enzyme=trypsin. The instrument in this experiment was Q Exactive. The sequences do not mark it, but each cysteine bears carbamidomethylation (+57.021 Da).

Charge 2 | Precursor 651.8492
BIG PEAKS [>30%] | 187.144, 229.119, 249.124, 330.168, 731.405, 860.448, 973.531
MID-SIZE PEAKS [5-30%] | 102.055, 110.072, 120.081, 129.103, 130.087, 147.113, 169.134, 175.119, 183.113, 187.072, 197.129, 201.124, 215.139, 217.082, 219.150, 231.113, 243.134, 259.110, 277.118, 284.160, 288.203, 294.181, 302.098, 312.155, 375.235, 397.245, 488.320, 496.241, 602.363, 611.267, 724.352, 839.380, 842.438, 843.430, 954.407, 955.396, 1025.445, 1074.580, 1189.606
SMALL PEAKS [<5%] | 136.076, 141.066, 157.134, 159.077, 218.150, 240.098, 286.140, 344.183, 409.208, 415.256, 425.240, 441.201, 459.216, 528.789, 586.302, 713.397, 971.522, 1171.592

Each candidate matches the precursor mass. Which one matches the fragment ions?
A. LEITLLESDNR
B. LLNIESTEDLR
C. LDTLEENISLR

C: LDTLEENISLR.

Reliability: 0.99
Fragment matches: 860.448 y7; 731.405 y6; 229.119 b2; 187.144 internal TL-CO; 330.168 b3; 973.531 y8; 312.155 b3-H2O; 375.235 y3; 1074.580 y9; 602.363 y5; 201.124 a2; 175.119 y1; 1189.606 y10; 215.139 internal TL; 488.320 y4; 842.438 y7-H2O; 243.134 internal LE; 217.082 internal DT; 197.129 internal TL-H2O; 102.055 Imm-E; 288.203 y2; 843.430 y7-H2O M+1; 425.240 b4-H2O; 586.302 y10-H2O^2; 1171.592 y10-H2O; 713.397 y6-H2O; 528.789 y9-H2O^2; 344.183 internal TLE; 459.216 internal DTLE